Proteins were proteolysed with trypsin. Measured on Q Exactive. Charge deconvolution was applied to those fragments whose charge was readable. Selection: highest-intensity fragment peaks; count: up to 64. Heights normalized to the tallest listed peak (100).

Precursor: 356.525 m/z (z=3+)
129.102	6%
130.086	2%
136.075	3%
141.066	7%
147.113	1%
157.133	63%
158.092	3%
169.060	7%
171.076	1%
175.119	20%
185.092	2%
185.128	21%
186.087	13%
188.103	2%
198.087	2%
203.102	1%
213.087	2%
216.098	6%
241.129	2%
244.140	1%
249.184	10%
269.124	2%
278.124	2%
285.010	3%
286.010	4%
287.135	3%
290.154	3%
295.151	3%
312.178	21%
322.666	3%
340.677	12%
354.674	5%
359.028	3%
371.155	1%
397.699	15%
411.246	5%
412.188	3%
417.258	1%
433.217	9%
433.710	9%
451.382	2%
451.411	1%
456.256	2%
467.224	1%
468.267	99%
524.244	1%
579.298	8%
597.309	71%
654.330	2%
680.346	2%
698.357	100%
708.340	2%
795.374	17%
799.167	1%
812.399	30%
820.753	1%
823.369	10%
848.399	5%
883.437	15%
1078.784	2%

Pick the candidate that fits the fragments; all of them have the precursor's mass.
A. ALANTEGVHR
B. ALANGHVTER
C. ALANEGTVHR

Choice A (ALANTEGVHR).

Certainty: 0.99
Labelled peaks: 157.133 [a2], 158.092 [y1-NH3], 175.119 [y1], 185.128 [b2], 186.087 [internal AN], 188.103 [internal NT-CO], 198.087 [internal NT-H2O], 216.098 [internal NT], 269.124 [internal ANT-H2O], 287.135 [internal ANT], 290.154 [y5-H2O++], 295.151 [y2-NH3], 312.178 [y2], 340.677 [y6-H2O++], 397.699 [y7-H2O++], 411.246 [y3], 433.217 [y8-H2O++], 433.710 [y8-NH3++], 468.267 [y4], 579.298 [y5-H2O], 597.309 [y5], 680.346 [y6-H2O], 698.357 [y6], 795.374 [y7-NH3], 812.399 [y7], 883.437 [y8]